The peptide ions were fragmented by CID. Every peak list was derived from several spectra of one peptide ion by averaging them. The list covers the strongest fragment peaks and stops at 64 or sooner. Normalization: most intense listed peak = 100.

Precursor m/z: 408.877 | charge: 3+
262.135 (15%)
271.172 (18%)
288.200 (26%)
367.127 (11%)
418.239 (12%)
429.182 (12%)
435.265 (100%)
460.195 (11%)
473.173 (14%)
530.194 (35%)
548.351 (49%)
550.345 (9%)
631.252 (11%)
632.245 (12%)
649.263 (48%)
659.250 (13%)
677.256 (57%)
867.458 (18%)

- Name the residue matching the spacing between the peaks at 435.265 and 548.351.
  Peak-to-peak difference 113.086; matches leucine or isoleucine (L/I), residue mass 113.084.

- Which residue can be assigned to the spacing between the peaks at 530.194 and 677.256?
  The gap is 147.062, which matches phenylalanine (F), residue mass 147.068.

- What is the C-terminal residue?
  It is arginine (R).

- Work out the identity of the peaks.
  288.200 y2, 435.265 y3, 548.351 y4, 867.458 y7, 473.173 b4, 530.194 b5, 677.256 b6, 271.172 y2-NH3, 418.239 y3-NH3, 659.250 b6-H2O, 460.195 b8-H2O++, 649.263 a6, 367.127 internal-GHN[Deamidated]G

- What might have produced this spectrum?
  YGHN[Deamidated]GFLFLR
P(correct): 0.99

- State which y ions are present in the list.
  y2, y3, y4 and y7.